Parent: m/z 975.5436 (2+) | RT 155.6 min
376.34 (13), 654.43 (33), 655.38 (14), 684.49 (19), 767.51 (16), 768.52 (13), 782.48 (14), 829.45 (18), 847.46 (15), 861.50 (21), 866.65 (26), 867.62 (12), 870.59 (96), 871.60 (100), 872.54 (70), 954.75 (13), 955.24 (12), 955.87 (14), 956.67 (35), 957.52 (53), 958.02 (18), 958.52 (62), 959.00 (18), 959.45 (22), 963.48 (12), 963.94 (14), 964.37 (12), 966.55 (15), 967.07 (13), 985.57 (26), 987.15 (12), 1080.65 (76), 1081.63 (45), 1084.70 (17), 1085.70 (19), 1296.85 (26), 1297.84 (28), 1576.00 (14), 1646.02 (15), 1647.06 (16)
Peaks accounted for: y7 = 870.59 | b7 = 1080.65 | b7 M+1 = 1081.63 | b3 = 654.43 | b5 = 866.65 | y8 = 985.57 | y11 = 1296.85 | y6 = 684.49 | y9 = 1084.70 | b4 = 767.51 | p-18^2 = 966.55 | b3 M+1 = 655.38 | b1 = 376.34 | b5 M+1 = 867.62
Best candidate: (+304.21)-AYDLVVDWPVTLVR
Conf.: secure
Also possible: nothing close
Molecular formula: C85[13C]7H144N21[15N]O24; Monoisotopic mass: 1949.0929 Da; Cleavages seen: 7 of 13; Protein match: NADH dehydrogenase [ubiquinone] 1 beta subcomplex subunit 10 (Ndufb10, A6HCX0); Residues: 36-49; Organism: Rattus norvegicus; Neutral mass: 1949.073 Da; Residues whose order the peaks leave open: Y2-D3, P9-R14

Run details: The sample derives from Rattus norvegicus. Sample conditions: strain: Sprague Dawley; material: primary neonatal cardiomyocytes; treatment: anti-Flag immunoprecipitation; medium: DMEM/F12 with 10% fetal bovine serum; mixed conditions: 3 Flag-MEF2A transfected and 3 non-transfected control IPs. The protease used was trypsin. Which instrument and fragmentation? Orbitrap Fusion and CID. Fragment m/z values are accurate only to about 0.5.